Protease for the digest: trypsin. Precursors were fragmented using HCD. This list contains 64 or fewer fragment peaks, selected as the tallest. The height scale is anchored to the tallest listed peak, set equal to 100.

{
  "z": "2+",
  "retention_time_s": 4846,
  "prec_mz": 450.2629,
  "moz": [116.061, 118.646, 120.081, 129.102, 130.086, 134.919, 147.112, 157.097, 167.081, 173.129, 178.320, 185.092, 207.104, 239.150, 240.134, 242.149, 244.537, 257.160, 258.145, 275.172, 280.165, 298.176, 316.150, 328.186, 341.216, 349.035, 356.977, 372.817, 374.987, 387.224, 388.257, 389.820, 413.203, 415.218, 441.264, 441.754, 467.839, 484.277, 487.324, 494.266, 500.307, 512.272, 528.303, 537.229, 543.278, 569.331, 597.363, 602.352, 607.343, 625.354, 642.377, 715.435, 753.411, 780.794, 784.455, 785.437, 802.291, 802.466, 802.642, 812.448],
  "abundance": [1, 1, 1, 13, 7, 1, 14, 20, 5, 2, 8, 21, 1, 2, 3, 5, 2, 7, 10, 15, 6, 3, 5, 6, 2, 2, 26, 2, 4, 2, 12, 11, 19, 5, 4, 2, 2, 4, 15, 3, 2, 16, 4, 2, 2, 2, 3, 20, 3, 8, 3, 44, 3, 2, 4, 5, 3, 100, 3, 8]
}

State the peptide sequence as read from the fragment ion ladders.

With a charge of 2+, the precursor at m/z 450.2629 amounts to 898.511 Da as a neutral molecule.

Reading from the C-terminal end, the y series starts at water plus a proton (19.018):
y1 147.112: +128.094 = K
y2 275.172: +128.060 = Q
y3 388.257: +113.085 = L/I
y4 487.324: +99.067 = V
y5 602.352: +115.028 = D
y6 715.435: +113.083 = L/I
y7 802.466: +87.031 = S
Whole peptide (MH+) minus the last y ion: 97.05 = P

From a start of one proton (1.007), the b ions read from the N-terminal end:
b2 185.092: +184.085 = possibly P + S (order not shown)
b3 298.176: +113.084 = L/I
b4 413.203: +115.027 = D
b5 512.272: +99.069 = V
b6 625.354: +113.082 = L/I
b7 753.411: +128.057 = Q
Going from the last b ion to the whole peptide (MH+ minus water): 128.10 = K

Answer: the peptide is PSLDVLQK, with calculated mass 898.512 Da. The mass differences alone cannot distinguish L from I.

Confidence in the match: 99%
Explained peaks: y1-H2O 129.10 | y1-NH3 130.09 | y1 147.11 | a2 157.10 | b2-H2O 167.08 | b2 185.09 | internal-LQ 242.15 | y2-H2O 257.16 | y2-NH3 258.15 | y2 275.17 | b3-H2O 280.17 | b3 298.18 | internal-SLD 316.15 | internal-LDV 328.19 | internal-VLQ 341.22 | y3 388.26 | b4 413.20 | internal-SLDV 415.22 | precursor-NH3^2 441.75 | a5 484.28 | y4 487.32 | b5-H2O 494.27 | b5 512.27 | a6 597.36 | y5 602.35 | b6-H2O 607.34 | b6 625.35 | y6 715.44 | b7 753.41 | y7-H2O 784.46 | y7-NH3 785.44 | y7 802.47